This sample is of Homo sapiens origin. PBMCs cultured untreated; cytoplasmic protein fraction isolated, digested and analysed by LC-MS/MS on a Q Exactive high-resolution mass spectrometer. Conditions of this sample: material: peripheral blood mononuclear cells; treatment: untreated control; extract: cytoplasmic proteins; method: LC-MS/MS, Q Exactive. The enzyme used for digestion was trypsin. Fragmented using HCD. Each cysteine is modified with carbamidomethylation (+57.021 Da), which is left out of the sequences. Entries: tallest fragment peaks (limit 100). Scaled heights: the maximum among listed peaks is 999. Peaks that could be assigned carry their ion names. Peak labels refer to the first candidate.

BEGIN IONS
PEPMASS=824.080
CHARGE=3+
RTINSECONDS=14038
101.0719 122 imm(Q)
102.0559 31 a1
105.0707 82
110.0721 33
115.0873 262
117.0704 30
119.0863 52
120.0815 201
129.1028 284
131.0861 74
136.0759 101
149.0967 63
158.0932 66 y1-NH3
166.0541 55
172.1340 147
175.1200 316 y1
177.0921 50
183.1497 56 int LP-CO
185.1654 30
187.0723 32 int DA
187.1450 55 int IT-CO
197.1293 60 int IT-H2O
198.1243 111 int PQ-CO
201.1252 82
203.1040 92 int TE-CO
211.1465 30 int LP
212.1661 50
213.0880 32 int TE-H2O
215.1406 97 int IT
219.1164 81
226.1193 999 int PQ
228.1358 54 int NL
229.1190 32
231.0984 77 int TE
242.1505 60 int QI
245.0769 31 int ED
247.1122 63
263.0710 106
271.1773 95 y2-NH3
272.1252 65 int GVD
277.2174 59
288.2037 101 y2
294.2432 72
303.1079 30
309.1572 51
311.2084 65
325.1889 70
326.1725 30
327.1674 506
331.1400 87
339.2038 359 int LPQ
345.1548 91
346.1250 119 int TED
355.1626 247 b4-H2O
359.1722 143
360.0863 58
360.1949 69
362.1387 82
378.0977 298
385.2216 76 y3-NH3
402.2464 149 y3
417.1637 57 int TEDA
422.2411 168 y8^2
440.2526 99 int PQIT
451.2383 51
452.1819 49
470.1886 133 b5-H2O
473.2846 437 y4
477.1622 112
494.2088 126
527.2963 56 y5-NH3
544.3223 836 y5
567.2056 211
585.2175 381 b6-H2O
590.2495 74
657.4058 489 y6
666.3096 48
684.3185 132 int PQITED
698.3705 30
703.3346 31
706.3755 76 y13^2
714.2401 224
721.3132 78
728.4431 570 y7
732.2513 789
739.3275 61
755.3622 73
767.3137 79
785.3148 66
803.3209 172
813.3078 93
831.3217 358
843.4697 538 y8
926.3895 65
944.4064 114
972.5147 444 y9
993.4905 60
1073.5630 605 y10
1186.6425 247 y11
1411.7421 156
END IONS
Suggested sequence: Q(deam)SGVDDMVLLPQITEDAIAANLR (90%)
Formula: C105H176N28O38S
Monoisotopic mass: 2469.2421 Da
Matched intensity: 57%
Bonds covered: 12 of 22
Protein: Unconventional myosin-If (MYO1F, O00160)
Protein positions: 16-38
Taxon: Homo sapiens
Measured neutral mass: 2469.218 Da
Order not shown by the fragments: Q1-L10, P11-Q12